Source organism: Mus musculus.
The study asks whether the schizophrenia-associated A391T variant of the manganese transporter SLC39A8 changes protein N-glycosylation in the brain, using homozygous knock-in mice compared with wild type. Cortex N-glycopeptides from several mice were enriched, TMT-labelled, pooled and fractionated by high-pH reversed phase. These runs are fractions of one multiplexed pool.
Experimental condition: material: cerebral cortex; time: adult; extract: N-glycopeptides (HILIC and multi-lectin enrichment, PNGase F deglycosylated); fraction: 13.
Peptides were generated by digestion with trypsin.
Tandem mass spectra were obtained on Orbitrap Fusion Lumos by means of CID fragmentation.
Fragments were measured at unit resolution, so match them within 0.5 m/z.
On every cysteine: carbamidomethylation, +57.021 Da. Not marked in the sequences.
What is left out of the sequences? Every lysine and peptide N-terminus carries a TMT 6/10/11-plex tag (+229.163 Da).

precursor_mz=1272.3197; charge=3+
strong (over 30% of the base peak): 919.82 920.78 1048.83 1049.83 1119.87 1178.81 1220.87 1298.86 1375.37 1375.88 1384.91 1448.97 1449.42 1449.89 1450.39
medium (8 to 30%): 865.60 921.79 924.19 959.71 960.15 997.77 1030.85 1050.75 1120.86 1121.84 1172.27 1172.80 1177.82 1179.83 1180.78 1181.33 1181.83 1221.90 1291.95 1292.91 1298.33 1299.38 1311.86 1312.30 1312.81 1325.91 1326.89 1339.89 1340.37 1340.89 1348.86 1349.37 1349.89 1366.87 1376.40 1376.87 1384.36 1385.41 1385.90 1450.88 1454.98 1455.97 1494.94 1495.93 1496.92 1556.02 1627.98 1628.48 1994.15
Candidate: VENHYDFQDIASVVALTQTYATAEPFIDAK
Probability correct: 90%
Modifications: only the fixed ones
Chemical formula: C168[13C]8H266N38[15N]2O54
Matched intensity: 43%
Bond coverage: 8 of 29
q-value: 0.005
Order taken from the database: V1-V14, A15-Q18, P25-K30
Fragment assignments:
mz,ion
919.82,y6
1048.83,y7
1119.87,y8
1220.87,y9
1291.95,y10
1454.98,y11
1556.02,y12
924.19,b14++
1181.33,b19++
1298.33,b21++
1348.86,b22++
1384.36,b23++
1448.97,b24++
1172.27,b19-H2O++
1339.89,b22-H2O++
1375.37,b23-H2O++
959.71,b15++ or a6
920.78,y6 isotope
1049.83,y7 isotope
1120.86,y8 isotope
1221.90,y9 isotope
1292.91,y10 isotope
1455.97,y11 isotope